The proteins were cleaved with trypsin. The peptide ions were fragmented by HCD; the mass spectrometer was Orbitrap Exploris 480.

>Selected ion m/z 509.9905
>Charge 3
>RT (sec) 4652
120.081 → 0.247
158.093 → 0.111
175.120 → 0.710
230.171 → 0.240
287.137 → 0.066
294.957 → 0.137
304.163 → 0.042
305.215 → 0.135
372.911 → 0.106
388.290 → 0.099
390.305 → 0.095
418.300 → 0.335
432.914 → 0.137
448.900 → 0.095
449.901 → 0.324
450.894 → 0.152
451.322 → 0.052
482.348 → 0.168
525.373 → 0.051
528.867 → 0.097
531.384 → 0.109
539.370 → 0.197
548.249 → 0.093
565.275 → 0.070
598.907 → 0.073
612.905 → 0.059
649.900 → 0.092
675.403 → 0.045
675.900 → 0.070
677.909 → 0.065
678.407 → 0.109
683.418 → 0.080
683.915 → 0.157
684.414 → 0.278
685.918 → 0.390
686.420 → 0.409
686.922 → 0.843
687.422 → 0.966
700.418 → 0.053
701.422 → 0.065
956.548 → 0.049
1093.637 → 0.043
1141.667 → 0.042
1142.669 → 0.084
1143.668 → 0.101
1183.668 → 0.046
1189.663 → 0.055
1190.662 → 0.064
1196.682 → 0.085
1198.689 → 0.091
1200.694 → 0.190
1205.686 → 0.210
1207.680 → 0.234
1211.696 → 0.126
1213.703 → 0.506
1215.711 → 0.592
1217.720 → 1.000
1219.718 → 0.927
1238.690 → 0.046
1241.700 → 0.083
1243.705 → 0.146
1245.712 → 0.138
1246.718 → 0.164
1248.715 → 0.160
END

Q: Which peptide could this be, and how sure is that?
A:
  (+304.21)-IIK(+304.21)NFER (99%)

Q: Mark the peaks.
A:
F immonium: 120.081
y1-NH3: 158.093
y1: 175.120
y2-NH3: 287.137
y2: 304.163
intact tag: 305.215
a1: 390.305
b1: 418.300
b3++: 482.348
b2: 531.384
b4++: 539.370
y4-NH3: 548.249
y4: 565.275
b5++: 612.905
y6-NH3: 1093.637

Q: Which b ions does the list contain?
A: b1, b2, b3, b4 and b5.

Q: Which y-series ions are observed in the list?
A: y1, y2 and y4.

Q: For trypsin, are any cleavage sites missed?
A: The missed-cleavage count is 1, with no cut after K3.

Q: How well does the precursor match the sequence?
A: The expected m/z is 509.9883, making the error +4.4 ppm.